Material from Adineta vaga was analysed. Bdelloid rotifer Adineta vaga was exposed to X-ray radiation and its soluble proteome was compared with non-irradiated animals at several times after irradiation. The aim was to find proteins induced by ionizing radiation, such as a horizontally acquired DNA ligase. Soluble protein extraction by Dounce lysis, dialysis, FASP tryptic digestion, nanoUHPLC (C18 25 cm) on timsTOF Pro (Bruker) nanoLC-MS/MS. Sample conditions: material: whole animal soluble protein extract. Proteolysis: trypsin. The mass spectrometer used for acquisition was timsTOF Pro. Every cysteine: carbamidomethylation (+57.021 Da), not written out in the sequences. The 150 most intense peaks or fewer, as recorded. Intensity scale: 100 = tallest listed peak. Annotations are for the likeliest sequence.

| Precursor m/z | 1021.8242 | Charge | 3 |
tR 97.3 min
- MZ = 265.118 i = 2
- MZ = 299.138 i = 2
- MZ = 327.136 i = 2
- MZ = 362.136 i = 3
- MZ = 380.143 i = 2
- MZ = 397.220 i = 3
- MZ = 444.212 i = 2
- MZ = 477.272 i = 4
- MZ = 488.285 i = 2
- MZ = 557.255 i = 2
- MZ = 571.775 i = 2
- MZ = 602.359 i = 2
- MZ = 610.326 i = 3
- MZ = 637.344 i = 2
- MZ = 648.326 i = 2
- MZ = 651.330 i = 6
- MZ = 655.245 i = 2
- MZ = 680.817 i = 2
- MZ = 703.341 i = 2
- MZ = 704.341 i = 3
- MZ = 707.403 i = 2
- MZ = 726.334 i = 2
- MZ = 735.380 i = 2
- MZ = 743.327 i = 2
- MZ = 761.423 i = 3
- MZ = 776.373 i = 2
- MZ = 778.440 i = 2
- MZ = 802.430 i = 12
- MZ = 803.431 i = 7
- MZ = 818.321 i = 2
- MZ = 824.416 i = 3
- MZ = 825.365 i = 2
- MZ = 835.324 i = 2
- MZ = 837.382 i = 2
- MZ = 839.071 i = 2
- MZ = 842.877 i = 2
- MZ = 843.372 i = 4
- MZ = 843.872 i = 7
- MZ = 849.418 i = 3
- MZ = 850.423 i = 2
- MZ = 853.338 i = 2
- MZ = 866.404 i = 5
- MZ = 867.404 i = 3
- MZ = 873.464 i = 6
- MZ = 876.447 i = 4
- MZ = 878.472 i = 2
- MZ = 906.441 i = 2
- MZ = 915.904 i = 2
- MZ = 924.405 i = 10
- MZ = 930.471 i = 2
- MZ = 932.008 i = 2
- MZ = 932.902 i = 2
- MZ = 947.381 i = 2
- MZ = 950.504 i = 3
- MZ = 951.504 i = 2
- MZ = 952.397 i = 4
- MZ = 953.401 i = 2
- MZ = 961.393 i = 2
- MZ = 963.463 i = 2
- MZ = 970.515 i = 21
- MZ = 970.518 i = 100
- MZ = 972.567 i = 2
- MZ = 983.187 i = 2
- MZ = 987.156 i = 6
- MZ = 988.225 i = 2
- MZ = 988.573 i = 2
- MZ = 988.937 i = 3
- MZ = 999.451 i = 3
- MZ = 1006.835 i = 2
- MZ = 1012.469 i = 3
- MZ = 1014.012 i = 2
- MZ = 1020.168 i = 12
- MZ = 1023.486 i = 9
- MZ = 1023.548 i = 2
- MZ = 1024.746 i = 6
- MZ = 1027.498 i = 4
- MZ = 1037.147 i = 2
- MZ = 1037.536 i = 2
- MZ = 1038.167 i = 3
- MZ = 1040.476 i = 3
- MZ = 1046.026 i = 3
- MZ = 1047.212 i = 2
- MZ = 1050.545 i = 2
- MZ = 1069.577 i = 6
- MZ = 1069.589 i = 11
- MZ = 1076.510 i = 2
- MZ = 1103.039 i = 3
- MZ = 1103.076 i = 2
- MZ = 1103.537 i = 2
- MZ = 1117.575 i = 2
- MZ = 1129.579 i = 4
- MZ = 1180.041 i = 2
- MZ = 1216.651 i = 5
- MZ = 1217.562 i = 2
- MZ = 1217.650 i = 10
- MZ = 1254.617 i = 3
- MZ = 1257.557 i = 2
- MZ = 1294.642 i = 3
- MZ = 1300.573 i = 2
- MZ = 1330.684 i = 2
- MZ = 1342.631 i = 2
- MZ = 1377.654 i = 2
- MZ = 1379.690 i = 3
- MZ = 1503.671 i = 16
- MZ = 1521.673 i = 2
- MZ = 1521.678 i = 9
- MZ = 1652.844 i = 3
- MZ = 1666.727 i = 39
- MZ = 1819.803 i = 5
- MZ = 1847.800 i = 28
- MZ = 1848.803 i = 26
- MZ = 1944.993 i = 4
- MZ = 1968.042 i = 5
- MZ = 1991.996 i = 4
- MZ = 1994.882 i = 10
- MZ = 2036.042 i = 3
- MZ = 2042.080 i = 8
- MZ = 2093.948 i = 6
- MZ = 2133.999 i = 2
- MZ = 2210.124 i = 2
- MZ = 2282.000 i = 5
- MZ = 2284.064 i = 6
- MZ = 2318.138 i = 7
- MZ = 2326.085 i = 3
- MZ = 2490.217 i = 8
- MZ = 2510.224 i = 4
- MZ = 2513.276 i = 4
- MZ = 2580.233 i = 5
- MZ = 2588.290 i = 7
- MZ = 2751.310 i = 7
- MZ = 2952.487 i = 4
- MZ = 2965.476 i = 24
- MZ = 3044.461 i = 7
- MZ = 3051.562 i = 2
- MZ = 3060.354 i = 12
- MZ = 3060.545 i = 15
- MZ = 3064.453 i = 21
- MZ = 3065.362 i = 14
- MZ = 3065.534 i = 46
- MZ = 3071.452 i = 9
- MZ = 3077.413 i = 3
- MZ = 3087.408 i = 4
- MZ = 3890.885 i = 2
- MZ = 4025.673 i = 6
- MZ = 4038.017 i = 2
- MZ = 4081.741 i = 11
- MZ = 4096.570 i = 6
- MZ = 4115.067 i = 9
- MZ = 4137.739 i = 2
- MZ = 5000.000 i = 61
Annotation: 802.430 y6; 873.464 y7; 970.518 y8; 1069.589 y9; 1216.651 y10; 651.330 b6; 1257.557 b11; 1521.678 b13; 1847.800 b15; 1994.882 b16; 2093.948 b17; 1503.671 b13-18; 1666.727 b14-18; 1819.803 a15; 362.136 int YTD-18; 380.143 int YTD; 557.255 int PWLC; 803.431 y6+i; 1848.803 b15+i
Sequences that fit: {"IVTSSYTDFQDYTYYFVPAPWLCVK": 0.90}
PTMs: only the fixed ones | Intensity explained: 32% | Bond coverage: 8 of 24 | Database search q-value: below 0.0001 | Order not fixed by the main ion series: I1-Y6, T7-D11, Y12-T13, P20-K25